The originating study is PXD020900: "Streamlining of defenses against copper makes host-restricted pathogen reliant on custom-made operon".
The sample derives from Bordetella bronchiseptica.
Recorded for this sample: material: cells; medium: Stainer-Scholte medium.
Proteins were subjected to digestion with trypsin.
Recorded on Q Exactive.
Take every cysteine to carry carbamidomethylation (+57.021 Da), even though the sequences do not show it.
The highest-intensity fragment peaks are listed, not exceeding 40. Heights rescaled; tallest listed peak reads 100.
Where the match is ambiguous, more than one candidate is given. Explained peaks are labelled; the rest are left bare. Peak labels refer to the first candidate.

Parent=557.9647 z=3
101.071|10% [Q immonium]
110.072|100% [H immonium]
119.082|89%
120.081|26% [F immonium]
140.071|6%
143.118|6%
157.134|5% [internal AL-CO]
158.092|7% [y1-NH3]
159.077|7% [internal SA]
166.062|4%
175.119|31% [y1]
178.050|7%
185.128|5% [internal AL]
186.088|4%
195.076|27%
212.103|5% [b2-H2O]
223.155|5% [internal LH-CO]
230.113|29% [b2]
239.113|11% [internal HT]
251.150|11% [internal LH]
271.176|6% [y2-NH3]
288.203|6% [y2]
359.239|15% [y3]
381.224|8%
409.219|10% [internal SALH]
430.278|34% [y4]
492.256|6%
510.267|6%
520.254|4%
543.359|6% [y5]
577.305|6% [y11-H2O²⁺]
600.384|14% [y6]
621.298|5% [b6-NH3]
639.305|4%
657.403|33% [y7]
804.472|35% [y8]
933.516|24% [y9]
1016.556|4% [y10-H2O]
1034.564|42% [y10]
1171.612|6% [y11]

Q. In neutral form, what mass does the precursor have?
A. With 1.00728 as the proton mass, (m/z − 1.00728) × 3 = 1670.872 Da.

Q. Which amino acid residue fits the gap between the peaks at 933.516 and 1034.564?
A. Observed 101.048, residue mass 101.048, matched to threonine (T).

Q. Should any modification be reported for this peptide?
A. No modifications to list.

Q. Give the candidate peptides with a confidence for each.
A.
1) TQSALHTEFGGIAALR	confident, 99%